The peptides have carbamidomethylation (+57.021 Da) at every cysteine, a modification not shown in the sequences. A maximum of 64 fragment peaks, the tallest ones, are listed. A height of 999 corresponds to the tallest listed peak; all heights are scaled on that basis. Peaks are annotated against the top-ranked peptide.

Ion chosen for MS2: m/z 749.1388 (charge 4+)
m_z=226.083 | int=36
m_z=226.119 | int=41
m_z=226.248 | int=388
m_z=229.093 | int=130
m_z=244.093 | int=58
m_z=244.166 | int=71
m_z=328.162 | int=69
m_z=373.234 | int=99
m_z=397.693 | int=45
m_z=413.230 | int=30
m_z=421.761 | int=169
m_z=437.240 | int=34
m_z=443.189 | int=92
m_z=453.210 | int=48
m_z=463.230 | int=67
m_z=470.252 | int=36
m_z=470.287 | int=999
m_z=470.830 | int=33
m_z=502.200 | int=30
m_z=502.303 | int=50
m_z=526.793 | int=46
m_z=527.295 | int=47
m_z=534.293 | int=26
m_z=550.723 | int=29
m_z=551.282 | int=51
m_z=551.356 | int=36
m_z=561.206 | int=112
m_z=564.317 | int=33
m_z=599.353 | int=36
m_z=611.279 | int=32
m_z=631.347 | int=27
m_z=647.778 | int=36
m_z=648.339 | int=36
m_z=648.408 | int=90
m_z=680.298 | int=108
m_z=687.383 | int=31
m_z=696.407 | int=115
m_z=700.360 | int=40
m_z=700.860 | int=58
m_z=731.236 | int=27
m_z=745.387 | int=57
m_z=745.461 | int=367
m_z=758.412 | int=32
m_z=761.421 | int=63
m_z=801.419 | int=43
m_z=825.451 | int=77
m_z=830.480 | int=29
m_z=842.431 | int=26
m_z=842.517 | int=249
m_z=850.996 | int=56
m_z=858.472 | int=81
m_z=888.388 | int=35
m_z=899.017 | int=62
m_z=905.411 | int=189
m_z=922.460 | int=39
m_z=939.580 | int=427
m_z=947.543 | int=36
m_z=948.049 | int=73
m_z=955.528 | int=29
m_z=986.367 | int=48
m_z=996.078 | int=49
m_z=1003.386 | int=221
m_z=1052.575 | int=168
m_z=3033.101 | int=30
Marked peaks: 226.083 [internal EN-H2O], 226.119 [internal PQ], 229.093 [b2], 244.093 [internal EN], 244.166 [y2], 328.162 [b3], 373.234 [y7^2], 421.761 [y8^2], 437.240 [internal PPIE], 443.189 [b4], 470.287 [y9^2], 502.303 [internal PPPPI], 534.293 [internal PPPIE], 551.282 [internal PPIEN], 551.356 [y5], 561.206 [internal PAS(ph)PQ], 599.353 [internal PPPPPI], 611.279 [b6], 631.347 [internal PPPPIE], 648.339 [internal PPPIEN], 648.408 [y6], 680.298 [b7-H3PO4], 696.407 [y13-NH3^2], 745.461 [y7], 842.517 [y8], 899.017 [y17^2], 905.411 [b9-H3PO4], 947.543 [y18^2], 948.049 [y18^2 iso1], 986.367 [b9-NH3], 996.078 [y19^2], 1003.386 [b9]
Top hit: NNVDPAS(ph)PQPPPPPPIENLPPPPPPLPK
Confidence: 0.99
Elemental formula: C136H210N33O41P
Calculated mass: 2992.5100 Da
Mass error: +5.4 ppm
Matched intensity: 63%
Bond coverage: 13 of 27
Residues the ladder does not order: P5-A6, S7-Q9, P12-L19, P24-L26, P27-K28

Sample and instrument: The specimen is from Arabidopsis thaliana. The sample: strain: Col-0; genotype: wild type; material: shoot; treatment: abscisic acid (ABA); dose: 50 µM; time: 90 min; extract: phosphopeptide enrichment (HAMMOC). Proteins were subjected to digestion with trypsin. Fragmentation was carried out by HCD, with Q Exactive as the instrument.